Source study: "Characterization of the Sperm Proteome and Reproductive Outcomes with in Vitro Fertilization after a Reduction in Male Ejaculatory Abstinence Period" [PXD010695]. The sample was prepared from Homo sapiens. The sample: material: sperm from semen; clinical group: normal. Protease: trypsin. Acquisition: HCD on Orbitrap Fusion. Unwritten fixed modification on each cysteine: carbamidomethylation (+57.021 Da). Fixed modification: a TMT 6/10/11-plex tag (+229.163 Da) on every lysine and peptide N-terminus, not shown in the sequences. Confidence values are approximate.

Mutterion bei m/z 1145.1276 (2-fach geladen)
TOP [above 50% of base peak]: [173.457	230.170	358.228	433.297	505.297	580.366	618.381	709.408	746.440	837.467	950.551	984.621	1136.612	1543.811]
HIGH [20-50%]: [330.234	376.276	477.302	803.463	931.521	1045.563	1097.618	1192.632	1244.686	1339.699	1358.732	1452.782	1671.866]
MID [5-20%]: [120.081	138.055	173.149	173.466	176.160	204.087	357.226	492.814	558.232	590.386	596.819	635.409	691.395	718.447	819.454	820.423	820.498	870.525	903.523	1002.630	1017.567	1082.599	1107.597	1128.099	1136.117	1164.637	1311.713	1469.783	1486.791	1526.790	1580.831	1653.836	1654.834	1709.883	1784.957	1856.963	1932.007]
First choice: QFLQGQNFFLQEFGK 99%
PTMs: only the fixed ones
Calculated monoisotopic mass: 2288.2359 Da
Explained intensity: 85%
Bonds covered: 14 of 14
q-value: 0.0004
Protein's organism: Homo sapiens
Precursor neutral mass: 2288.241 Da
Order not shown by the fragments: none
Ion assignments:
230.170,cleaved tag
505.297,b2
358.228,b1
1136.612,p-NH3²⁺
746.440,b4
618.381,b3
580.366,y3
837.467,y5
950.551,y6
709.408,y4
433.297,y2
1543.811,y11
1097.618,y7
931.521,b6
1192.632,b8
1045.563,b7
1339.699,b9
1358.732,y9
1244.686,y8
376.276,y1
1452.782,b10
803.463,b5
330.234,a1
477.302,a2
1671.866,y12
1136.117,p-H2O²⁺
1709.883,b12
1580.831,b11
590.386,a3
1654.834,y12-NH3
1932.007,y14
1784.957,y13
718.447,a4
1164.637,a8
903.523,a6
1486.791,y10
1311.713,a9
691.395,y4-H2O
1526.790,y11-NH3
120.081,immonium F
1856.963,b13
819.454,y5-H2O
1017.567,a7